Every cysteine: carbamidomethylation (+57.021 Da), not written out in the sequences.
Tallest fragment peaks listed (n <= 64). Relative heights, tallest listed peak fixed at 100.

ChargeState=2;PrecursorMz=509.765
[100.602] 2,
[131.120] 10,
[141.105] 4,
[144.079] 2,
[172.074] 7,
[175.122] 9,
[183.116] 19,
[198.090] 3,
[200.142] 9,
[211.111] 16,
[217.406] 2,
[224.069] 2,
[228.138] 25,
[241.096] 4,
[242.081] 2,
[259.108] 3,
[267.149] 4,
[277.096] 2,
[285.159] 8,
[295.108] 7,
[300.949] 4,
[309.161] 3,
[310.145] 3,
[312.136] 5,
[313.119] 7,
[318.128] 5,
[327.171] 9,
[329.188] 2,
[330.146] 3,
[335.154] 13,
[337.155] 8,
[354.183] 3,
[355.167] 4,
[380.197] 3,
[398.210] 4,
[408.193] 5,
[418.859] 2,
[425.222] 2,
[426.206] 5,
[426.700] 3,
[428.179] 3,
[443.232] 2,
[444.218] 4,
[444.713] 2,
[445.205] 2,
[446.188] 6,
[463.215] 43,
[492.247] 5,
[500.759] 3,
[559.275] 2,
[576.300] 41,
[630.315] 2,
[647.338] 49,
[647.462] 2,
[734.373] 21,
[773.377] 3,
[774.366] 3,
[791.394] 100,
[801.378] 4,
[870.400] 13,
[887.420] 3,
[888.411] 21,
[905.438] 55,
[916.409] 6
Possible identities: {"INGSAIQCR": "secure, 99%"}
Mods: only the fixed ones | Formula: C40H71N15O14S | Monoisotopic mass: 1017.5026 Da | Matched intensity: 77% | Bonds covered: 8 of 8 | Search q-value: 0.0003 | Residues the ladder does not order: none
Annotated peaks: 175.12 is y1 | 335.15 is y2 | 463.22 is y3 | 576.30 is y4 | 647.34 is y5 | 734.37 is y6 | 791.39 is y7 | 905.44 is y8 | 228.14 is b2 | 285.16 is b3 | 443.23 is b5 | 318.13 is y2-NH3 | 445.21 is y3-H2O | 446.19 is y3-NH3 | 559.28 is y4-NH3 | 630.32 is y5-NH3 | 773.38 is y7-H2O | 774.37 is y7-NH3 | 887.42 is y8-H2O | 888.41 is y8-NH3 | 444.22 is y8-H2O 2+ | 444.71 is y8-NH3 2+ | 211.11 is b2-NH3 | 267.15 is b3-H2O | 354.18 is b4-H2O | 355.17 is b4-NH3 | 425.22 is b5-H2O | 426.21 is b5-NH3 | 200.14 is a2 | 500.76 is parent-H2O 2+ | 144.08 is internal-NG-CO | 172.07 is internal-NG | 241.10 is internal-NGS-H2O | 259.11 is internal-NGS | 329.19 is internal-GSAI | 330.15 is internal-NGSA

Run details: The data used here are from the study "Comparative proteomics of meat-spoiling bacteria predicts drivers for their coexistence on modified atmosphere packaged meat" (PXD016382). Experimental condition: material: bacterial cells; medium: meat simulation medium; time: exponential growth phase. Protease used: trypsin. Fragmentation: HCD; instrument: Q Exactive HF-X.